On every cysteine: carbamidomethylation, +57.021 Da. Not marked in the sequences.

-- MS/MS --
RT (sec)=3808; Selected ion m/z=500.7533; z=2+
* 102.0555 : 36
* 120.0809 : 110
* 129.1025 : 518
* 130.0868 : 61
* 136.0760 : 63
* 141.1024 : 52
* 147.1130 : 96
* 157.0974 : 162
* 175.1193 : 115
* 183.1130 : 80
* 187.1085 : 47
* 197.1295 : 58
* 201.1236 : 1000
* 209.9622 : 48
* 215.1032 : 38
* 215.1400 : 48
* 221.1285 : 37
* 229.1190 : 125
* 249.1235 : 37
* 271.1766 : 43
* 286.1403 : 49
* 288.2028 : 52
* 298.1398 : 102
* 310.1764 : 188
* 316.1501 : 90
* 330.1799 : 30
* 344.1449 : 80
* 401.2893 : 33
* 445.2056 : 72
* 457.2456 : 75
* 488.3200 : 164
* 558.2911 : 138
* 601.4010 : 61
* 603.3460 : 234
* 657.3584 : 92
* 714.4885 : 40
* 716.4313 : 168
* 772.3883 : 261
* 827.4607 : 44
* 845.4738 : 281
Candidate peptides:
- DLDVTFYK (prob. 99%)
PTMs: none
Formula: C47H69N9O15
Precursor error: +0.7 ppm
Bond coverage: 6 of 7
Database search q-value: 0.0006
Protein match: Peptidase propeptide and ypeb domain protein (CD630_16220, Q186H8)
Position in protein: 170-177
Species: Clostridioides difficile
Residues whose order the peaks leave open: D1-L2
Annotated peaks: 120.0809 is imm F, 129.1025 is y1-H2O, 130.0868 is y1-NH3, 136.0760 is imm Y, 147.1130 is y1, 187.1085 is internal DV-CO, 201.1236 is a2, 215.1032 is internal DV, 221.1285 is internal TF-CO, 229.1190 is b2, 249.1235 is internal TF, 310.1764 is y2, 316.1501 is a3, 344.1449 is b3, 457.2456 is y3, 558.2911 is y4, 657.3584 is y5, 772.3883 is y6

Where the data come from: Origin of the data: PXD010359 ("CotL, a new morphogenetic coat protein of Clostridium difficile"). Taxonomy: Clostridioides difficile 630. Experimental condition: strain: 630; material: spores; extract: total spore proteins, urea 8 M. The proteins were cleaved with trypsin. Run on Q Exactive HF, fragmented with HCD.